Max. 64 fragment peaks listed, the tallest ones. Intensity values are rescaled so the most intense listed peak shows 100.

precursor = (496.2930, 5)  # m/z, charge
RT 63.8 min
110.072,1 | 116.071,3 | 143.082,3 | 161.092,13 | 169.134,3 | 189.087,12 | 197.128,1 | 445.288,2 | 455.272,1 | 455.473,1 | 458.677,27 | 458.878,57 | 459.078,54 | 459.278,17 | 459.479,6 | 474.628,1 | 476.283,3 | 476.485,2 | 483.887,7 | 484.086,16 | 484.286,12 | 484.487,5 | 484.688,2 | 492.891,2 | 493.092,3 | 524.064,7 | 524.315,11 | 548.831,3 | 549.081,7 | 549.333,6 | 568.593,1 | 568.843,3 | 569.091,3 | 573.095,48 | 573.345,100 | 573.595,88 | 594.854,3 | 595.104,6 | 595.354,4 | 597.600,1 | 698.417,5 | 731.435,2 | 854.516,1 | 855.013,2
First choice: TSPVTARTLETLIRLATAHAKAR
Est. probability: 0.60
Neutral mass: 2476.429 Da
Ions assigned:
y21 5+ isotope 458.878
y21 5+ 2nd isotope 459.078
y21 5+ 458.677
y21 5+ 3rd isotope 459.278
a2 161.092
b2 189.087
y19 3+ 698.417
parent-NH3 5+ isotope 493.092
y20 3+ 731.435
parent-NH3 5+ 492.891
y4 445.288
immonium H 110.072
y13 3+ 474.628

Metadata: The sample derives from Homo sapiens. Proteins were digested with trypsin. Fragmentation used: HCD.